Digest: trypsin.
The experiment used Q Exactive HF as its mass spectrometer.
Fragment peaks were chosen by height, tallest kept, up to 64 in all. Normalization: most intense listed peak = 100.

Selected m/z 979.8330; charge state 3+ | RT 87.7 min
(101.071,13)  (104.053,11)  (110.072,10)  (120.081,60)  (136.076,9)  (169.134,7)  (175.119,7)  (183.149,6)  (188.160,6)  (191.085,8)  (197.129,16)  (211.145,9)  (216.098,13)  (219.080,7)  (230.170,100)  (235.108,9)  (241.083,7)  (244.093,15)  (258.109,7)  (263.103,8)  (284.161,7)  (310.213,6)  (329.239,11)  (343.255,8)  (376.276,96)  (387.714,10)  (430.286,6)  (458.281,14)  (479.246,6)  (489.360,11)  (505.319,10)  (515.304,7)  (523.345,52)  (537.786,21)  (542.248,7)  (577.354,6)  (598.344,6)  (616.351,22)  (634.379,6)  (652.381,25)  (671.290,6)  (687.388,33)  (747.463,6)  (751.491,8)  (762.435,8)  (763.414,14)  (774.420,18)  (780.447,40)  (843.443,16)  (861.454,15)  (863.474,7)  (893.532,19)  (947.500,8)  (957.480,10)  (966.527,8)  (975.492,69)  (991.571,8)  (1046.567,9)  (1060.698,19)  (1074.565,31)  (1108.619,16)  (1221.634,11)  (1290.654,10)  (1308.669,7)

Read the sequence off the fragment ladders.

Since the precursor at m/z 979.8330 has charge 3+, its neutral mass is 2936.477 Da.

y series, reading in from the C-terminus, initial value water plus a proton (19.018):
y1 376.276: +357.258 = K(+229.16)
y2 523.345: +147.069 = F
y3 652.381: +129.036 = E
y4 780.447: +128.066 = Q
y5 893.532: +113.085 = L/I
y7 1108.619: +215.087 = tentatively N + T, or Q + S, order unknown
How far from the last y ion to MH+? 1828.87 = an open gap

In the b series, reading runs from the N-terminus and begins at a proton (1.007):
b1 329.239: +328.232 = V with the terminal +229.16
b2 458.281: +129.042 = E
b3 515.304: +57.023 = G
b4 616.351: +101.047 = T
b5 687.388: +71.037 = A
b6 774.420: +87.032 = S
b7 861.454: +87.034 = S
b8 975.492: +114.038 = N
b9 1074.565: +99.073 = V
b10 1221.634: +147.069 = F
b11 1308.669: +87.035 = S

From b 1308.669, y 1108.619 and the neutral mass: 521.20 = an open gap

The steps fix [TMT6plex]-VEGTASSNVFS[521.20][215.087]LQEFK[TMT6plex], where a mass stands for residues that they leave open. L is written for L/I.

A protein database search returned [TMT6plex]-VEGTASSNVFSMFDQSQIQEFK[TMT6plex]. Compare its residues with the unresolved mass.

MFDQ weighs 521.194, for the gap of 521.20.
SQ weighs 215.091, for the gap of 215.087.
The peptide's calculated mass is 2936.463 Da.

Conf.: almost certain
Peak annotations: 101.071 immonium Q, 104.053 immonium M, 120.081 immonium F, 191.085 int. SM-CO, 216.098 int. QS, 219.080 int. SM, 230.170 tag ion, 235.108 int. FS, 244.093 int. DQ, 258.109 int. QE, 263.103 int. FD, 329.239 b1, 376.276 y1, 430.286 a2, 458.281 b2, 515.304 b3, 523.345 y2, 598.344 b4-H2O, 616.351 b4, 634.379 y3-H2O, 652.381 y3, 687.388 b5, 762.435 y4-H2O, 763.414 y4-NH3, 774.420 b6, 780.447 y4, 843.443 b7-H2O, 861.454 b7, 893.532 y5, 947.500 a8, 957.480 b8-H2O, 975.492 b8, 1046.567 a9, 1074.565 b9, 1108.619 y7, 1221.634 b10, 1290.654 b11-H2O, 1308.669 b11